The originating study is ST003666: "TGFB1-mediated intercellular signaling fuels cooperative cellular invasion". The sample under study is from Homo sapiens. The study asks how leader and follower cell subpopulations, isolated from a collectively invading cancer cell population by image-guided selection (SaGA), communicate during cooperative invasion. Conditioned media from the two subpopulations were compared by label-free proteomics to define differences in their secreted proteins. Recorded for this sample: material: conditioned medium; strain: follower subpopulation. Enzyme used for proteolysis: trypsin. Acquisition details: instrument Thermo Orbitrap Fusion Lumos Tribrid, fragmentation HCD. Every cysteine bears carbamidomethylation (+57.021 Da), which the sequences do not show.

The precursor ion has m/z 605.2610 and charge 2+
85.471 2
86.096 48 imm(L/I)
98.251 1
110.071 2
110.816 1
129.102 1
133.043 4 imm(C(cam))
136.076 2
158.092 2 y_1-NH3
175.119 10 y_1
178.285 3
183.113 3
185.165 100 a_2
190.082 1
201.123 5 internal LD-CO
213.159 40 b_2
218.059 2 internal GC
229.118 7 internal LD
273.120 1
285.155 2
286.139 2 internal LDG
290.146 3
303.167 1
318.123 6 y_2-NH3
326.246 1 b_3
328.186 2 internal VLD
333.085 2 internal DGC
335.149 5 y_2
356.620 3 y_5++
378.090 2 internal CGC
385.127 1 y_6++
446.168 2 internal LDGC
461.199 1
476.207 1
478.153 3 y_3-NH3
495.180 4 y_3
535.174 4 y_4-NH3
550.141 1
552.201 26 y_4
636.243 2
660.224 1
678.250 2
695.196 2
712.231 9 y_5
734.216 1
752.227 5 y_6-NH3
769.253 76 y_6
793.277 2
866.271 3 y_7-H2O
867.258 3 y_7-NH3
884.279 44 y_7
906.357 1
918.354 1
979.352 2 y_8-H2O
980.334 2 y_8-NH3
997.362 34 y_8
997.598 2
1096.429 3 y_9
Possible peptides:
1. LVLDGCGCCR	99%
Calculated mass: 1208.5100 Da